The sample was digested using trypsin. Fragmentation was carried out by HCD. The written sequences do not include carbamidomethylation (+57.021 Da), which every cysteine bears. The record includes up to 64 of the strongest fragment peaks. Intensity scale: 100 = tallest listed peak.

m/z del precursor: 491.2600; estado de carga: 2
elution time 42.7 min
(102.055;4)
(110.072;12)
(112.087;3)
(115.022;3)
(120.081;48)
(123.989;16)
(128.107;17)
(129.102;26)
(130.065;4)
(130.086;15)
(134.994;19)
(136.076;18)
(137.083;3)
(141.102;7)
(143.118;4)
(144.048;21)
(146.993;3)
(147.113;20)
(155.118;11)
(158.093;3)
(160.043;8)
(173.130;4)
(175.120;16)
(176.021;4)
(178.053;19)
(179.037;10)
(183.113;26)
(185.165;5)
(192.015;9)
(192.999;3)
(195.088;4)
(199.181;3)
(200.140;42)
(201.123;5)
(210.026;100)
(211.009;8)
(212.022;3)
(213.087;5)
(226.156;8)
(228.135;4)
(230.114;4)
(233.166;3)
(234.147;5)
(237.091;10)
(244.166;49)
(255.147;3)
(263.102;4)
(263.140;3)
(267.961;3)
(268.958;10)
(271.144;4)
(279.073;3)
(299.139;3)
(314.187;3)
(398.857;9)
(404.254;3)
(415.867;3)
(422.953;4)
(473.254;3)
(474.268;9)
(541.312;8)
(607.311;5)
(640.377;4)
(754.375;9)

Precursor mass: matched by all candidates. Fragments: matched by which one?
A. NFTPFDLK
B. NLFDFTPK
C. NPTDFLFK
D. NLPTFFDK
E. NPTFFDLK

B (NLFDFTPK).

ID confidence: 90%
Fragment matches: 120.081 (F immonium), 129.102 (y1-H2O), 130.086 (y1-NH3), 147.113 (y1), 200.140 (a2), 226.156 (y2-H2O), 228.135 (b2), 244.166 (y2), 474.268 (y4-H2O), 607.311 (y5), 754.375 (y6)